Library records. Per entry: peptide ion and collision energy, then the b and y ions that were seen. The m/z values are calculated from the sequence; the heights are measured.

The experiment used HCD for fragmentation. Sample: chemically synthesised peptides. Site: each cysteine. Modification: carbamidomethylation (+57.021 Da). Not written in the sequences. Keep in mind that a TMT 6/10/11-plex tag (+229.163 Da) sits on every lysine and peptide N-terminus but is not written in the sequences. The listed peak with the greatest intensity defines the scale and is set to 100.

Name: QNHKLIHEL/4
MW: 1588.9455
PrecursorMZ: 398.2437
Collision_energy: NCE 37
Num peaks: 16
132.102 19 y1
261.145 1 y2
305.169 51 b3²⁺
322.868 100 b4³⁺
358.229 35 b1
360.562 38 b5³⁺
398.203 14 y3
398.257 3 b6³⁺
472.272 67 b2
483.798 66 b4²⁺
491.318 2 y6²⁺
511.287 2 y4
540.340 63 b5²⁺
596.882 23 b6²⁺
609.331 6 b3
624.372 1 y5

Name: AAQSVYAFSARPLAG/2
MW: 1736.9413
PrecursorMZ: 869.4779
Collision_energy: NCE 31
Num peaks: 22
301.207 53 b1
357.213 27 y4
372.244 36 b2
500.303 44 b3
513.314 5 y5
584.352 8 y6
587.335 26 b4
671.383 18 y7
686.403 47 b5
691.375 100 b11²⁺
818.452 19 y8
831.962 35 b14²⁺
849.467 25 b6
889.489 22 y9
920.504 33 b7
1052.552 40 y10
1067.572 19 b8
1151.621 15 y11
1154.604 11 b9
1238.653 33 y12
1366.711 26 y13
1437.749 33 y14

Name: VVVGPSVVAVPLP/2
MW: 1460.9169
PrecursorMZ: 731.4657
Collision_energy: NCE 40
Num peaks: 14
116.071 36 y1
229.155 12 y2
326.207 19 y3
329.239 38 b1
425.276 82 y4
428.307 63 b2
527.375 77 b3
584.397 63 b4
681.450 6 b5
768.482 58 b6
867.550 100 b7
966.619 45 b8
1037.656 57 b9
1136.724 9 b10

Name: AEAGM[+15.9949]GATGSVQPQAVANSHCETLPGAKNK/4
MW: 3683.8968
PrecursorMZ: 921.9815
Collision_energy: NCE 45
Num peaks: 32
301.207 21 b1
376.276 16 y1
424.292 3 y3²⁺
430.250 46 b2
459.810 1 y4²⁺
488.321 3 y5²⁺
490.319 18 y2
501.287 33 b3
536.848 36 y6²⁺
558.308 77 b4
593.390 5 y7²⁺
643.913 4 y8²⁺
705.344 24 b5
708.435 3 y9²⁺
762.365 37 b6
788.450 5 y10²⁺
833.402 26 b7
847.577 13 y3
856.980 3 y11²⁺
934.450 9 b8
975.635 12 y5
991.472 6 b9
1042.570 1 y15²⁺
1072.688 100 y6
1078.504 14 b10
1177.572 9 b11
1185.772 9 y7
1190.644 2 y18²⁺
1286.820 6 y8
1305.631 4 b12
1415.862 3 y9
1575.893 4 y10

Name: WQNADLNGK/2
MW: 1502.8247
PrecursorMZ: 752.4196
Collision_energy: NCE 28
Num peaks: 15
376.276 18 y1
416.250 60 b1
433.297 32 y2
544.308 38 b2
547.340 33 y3
658.351 18 b3
660.424 100 y4
729.388 20 b4
775.451 25 y5
844.415 82 b5
846.488 18 y6
957.499 12 b6
960.531 22 y7
1088.590 23 y8
1128.564 3 b8

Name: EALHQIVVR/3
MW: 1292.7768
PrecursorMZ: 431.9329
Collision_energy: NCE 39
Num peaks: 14
175.119 32 y1
274.187 9 y2
340.700 10 b4²⁺
359.213 36 b1
373.256 25 y3
376.232 5 y6²⁺
404.729 16 b5²⁺
430.250 100 b2
461.271 2 b6²⁺
486.340 36 y4
543.334 90 b3
614.398 36 y5
680.393 11 b4
751.457 5 y6

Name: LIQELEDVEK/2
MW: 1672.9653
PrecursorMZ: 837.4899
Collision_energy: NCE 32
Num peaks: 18
343.254 100 b1
376.276 63 y1
456.338 77 b2
505.318 35 y2
584.397 35 b3
604.387 95 y3
713.440 50 b4
719.414 35 y4
826.524 33 b5
848.456 37 y5
955.566 32 b6
961.540 44 y6
1070.593 79 b7
1090.583 35 y7
1169.661 25 b8
1218.641 53 y8
1298.704 30 b9
1331.726 60 y9

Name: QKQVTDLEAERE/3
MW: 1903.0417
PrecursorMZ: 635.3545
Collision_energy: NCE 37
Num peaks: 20
148.060 8 y1
304.162 15 y2
422.276 31 b3²⁺
433.204 2 y3
471.810 21 b4²⁺
504.241 25 y4
522.334 6 b5²⁺
579.848 100 b6²⁺
633.284 5 y5
636.390 21 b7²⁺
700.911 54 b8²⁺
736.430 23 b9²⁺
746.368 61 y6
773.917 21 y11²⁺
800.951 16 b10²⁺
861.395 12 y7
962.443 27 y8
1061.511 16 y9
1158.688 3 b6
1189.570 9 y10

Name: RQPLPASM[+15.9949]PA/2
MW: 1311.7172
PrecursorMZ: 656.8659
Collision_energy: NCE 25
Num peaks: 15
187.108 53 y2
334.143 5 y3
386.271 4 b1
411.263 3 b5²⁺
421.175 1 y4
446.782 4 b6²⁺
490.298 8 b7²⁺
514.330 6 b2
563.816 100 b8²⁺
589.265 18 y6
612.342 6 b9²⁺
724.467 23 b4
892.557 6 b6
979.589 7 b7
1126.624 35 b8

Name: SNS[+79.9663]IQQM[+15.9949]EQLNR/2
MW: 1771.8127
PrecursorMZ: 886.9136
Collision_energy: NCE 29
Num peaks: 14
175.119 95 y1
289.162 43 y2
317.202 57 b1
402.246 44 y3
431.245 84 b2
530.305 100 y4
659.347 43 y5
839.386 71 b5
934.441 27 y7
967.445 34 b6
1062.500 31 y8
1114.480 16 b7
1175.584 30 y9
1243.523 15 b8

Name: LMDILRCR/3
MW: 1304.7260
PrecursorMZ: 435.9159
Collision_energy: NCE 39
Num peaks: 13
175.119 14 y1
246.129 2 y3²⁺
302.671 6 y4²⁺
335.150 13 y2
343.254 23 b1
359.213 100 y5²⁺
416.727 3 y6²⁺
474.295 12 b2
482.247 7 y7²⁺
486.299 2 b6²⁺
589.322 54 b3
604.335 1 y4
702.406 5 b4